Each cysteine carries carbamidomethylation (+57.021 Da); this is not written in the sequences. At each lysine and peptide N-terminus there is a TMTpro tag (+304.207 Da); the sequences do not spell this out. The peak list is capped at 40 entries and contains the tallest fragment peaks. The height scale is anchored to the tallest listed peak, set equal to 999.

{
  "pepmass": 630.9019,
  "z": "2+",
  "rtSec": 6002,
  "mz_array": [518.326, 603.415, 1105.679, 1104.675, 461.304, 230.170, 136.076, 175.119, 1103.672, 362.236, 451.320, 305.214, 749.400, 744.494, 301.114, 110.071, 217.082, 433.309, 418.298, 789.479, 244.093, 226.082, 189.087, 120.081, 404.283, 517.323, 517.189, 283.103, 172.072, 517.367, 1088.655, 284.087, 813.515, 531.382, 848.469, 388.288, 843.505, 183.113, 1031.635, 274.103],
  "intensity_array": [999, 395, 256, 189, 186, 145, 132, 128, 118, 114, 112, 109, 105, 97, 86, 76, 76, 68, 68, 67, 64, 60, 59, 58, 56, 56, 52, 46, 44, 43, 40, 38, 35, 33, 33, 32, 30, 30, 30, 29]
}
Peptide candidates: {"LLSGNLALR": 0.90}
PTMs: only the fixed ones; Share of listed intensity explained: 10%; Backbone bonds with an ion: 4 of 8; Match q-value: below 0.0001; From protein: Transmembrane protein 177 (TMEM177, Q53S58); Position in protein: 253-261; Taxon: Homo sapiens; Neutral mass: 1259.789 Da; Order taken from the database: S3-N5, L6-L8
Fragment assignments: 175.12 [y1], 305.21 [tag ion], 418.30 [b1], 789.48 [b5], 531.38 [b2], 843.51 [y8]

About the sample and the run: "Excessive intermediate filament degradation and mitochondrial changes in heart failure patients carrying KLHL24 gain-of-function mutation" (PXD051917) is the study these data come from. The analysed material came from Homo sapiens. Protease for the digest: trypsin. These are HCD spectra acquired on Orbitrap Exploris 480.